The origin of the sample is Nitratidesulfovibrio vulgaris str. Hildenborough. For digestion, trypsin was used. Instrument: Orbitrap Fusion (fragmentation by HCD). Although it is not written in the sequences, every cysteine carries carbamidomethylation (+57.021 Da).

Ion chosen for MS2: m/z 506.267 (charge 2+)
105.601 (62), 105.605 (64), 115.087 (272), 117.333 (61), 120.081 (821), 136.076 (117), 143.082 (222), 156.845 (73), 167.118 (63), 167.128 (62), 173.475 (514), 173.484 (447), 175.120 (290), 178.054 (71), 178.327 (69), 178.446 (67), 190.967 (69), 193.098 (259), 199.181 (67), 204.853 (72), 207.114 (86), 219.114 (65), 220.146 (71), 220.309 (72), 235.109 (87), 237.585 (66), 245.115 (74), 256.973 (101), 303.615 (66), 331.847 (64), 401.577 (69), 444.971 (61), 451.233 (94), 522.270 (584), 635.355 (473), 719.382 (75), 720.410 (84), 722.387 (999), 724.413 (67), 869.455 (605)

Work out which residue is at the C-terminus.
R, that is, arginine.

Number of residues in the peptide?
The peptide has 9 residues.

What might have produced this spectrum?
AAFSLAFER, 99%

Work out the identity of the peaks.
115.087: a2, 120.081: F immonium, 143.082: b2, 175.120: y1, 207.114: int(FS-CO), 219.114: int(AF), 235.109: int(FS), 451.233: y3, 522.270: y4, 635.355: y5, 722.387: y6, 869.455: y7

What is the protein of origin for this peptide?
Iron-sulfur cluster-binding protein, putative (DVU_0908, Q72DM1), residues 437 to 445.